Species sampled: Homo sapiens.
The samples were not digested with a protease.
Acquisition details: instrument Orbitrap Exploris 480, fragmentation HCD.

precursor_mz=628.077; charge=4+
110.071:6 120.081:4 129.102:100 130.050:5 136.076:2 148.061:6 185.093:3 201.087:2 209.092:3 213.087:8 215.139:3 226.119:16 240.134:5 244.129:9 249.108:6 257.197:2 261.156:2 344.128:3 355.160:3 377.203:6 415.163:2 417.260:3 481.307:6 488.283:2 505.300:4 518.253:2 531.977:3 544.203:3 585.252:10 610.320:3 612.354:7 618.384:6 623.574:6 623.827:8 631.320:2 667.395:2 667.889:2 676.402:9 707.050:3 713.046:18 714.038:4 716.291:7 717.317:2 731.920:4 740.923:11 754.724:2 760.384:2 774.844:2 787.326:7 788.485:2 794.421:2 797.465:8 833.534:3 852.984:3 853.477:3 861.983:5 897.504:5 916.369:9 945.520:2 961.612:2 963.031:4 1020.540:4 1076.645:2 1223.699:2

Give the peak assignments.
148.06 = y1 +E, 249.11 = y2 +T, 377.20 = y3 +K, 505.30 = y4 +K, 618.38 = y5 +L, 417.26 = y7++ +SK, 961.61 = y8 +K, 481.31 = y8++, 1076.65 = y9 +D, 1223.70 = y10 +F, 612.35 = y10++, 676.40 = y11++ +K, 740.92 = y12++ +E, 797.47 = y13++ +I, 531.98 = y13+++, 861.98 = y14++ +E, 897.50 = y15++ +A, 963.03 = y16++ +M, 1020.54 = y17++ +D, 713.05 = y18+++ +P, 130.05 = b1 +(ac)-S, 585.25 = b5, 716.29 = b6 +M, 787.33 = b7 +A, 916.37 = b8 +E, 774.84 = b13++, 667.40 = y11-H2O++, 667.89 = y11-NH3++, 731.92 = y12-H2O++, 852.98 = y14-H2O++, 853.48 = y14-NH3++, 355.16 = b3-H2O, 623.57 = p-H2O++++, 623.83 = p-NH3++++, 185.09 = internal-PD-CO, 201.09 = internal-AE, 213.09 = internal-PD, 244.13 = internal-DK, 257.20 = internal-KK, 344.13 = internal-PDM, 415.16 = internal-PDMA, 120.08 = imm F

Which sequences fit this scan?
(ac)-SDKPDMAEIEKFDKSKLKKTE (prob. 99%)

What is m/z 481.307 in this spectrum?
That's y8++ at m/z 481.307, in other words the last 8 residues (KSKLKKTE), charge 2+.

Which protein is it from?
Thymosin beta-4 (TMSB4X, P62328), residues 2 to 22.

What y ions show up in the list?
y1, y2, y3, y4, y5, y7, y8, y9, y10, y11, y12, y13, y14, y15, y16, y17 and y18.